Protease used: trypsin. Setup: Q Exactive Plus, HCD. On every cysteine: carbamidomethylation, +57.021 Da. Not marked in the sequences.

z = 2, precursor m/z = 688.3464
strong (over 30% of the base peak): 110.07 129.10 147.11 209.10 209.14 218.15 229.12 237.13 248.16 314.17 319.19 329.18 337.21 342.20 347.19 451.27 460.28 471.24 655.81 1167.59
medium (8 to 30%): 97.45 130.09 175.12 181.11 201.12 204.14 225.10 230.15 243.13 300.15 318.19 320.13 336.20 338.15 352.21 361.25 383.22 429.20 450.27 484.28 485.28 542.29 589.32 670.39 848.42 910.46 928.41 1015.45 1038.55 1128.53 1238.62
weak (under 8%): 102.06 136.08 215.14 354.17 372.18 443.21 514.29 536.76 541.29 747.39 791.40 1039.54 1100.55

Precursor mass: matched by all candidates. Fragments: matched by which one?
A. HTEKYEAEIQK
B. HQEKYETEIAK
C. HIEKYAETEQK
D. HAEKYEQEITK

Answer: D (HAEKYEQEITK).

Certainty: secure
Fragment annotation: imm. H 110.07, y(1)-H2O 129.10, b(2) 209.10, y(2) 248.16, y(1) 147.11, int. AEK 329.18, y(9) 1167.59, a(2) 181.11, b(3)-H2O 320.13, y(1)-NH3 130.09, y(7) 910.46, b(3) 338.15, b(8) 1015.45, y(8) 1038.55, y(10) 1238.62, y(3) 361.25, b(9) 1128.53, y(2)-H2O 230.15, imm. E 102.06, y(6) 747.39, imm. Y 136.08